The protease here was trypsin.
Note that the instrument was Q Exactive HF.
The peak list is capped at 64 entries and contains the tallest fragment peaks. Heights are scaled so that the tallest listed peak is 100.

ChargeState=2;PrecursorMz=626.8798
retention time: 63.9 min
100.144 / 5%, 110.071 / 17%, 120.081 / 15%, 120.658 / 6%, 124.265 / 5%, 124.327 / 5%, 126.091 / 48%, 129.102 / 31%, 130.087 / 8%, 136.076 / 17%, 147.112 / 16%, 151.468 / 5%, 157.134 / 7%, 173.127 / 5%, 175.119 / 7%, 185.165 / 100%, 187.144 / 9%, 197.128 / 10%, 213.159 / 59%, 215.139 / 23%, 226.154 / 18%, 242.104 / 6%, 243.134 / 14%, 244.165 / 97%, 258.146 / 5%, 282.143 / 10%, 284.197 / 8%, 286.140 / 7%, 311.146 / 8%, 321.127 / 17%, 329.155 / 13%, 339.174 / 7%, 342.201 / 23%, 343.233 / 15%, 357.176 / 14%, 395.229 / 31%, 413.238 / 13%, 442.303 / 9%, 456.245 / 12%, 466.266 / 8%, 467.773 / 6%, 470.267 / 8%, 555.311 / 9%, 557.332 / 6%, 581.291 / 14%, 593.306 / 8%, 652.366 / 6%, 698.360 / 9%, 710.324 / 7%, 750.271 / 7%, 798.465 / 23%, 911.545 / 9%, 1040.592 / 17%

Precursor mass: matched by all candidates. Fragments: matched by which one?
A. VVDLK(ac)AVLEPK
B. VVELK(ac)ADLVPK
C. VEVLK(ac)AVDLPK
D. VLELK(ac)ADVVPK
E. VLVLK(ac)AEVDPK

Candidate D: VLELK(ac)ADVVPK. Ion types: b and y; matched: 2 for A, 3 for B, 2 for C, 10 for D and 4 for E.

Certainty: confident
What each peak is: 126.091 imm K(ac)-NH3, 129.102 y1-H2O, 130.087 y1-NH3, 147.112 y1, 185.165 a2, 197.128 int. VP, 213.159 b2, 215.139 int. LE-CO, 226.154 y2-H2O, 243.134 int. LE, 244.165 y2, 284.197 int. LK(ac), 286.140 int. ADV, 342.201 b3, 343.233 y3, 357.176 int. K(ac)AD, 395.229 int. ELK(ac)-H2O, 413.238 int. ELK(ac), 442.303 y4, 456.245 int. K(ac)ADV, 557.332 y5, 798.465 y7, 911.545 y8, 1040.592 y9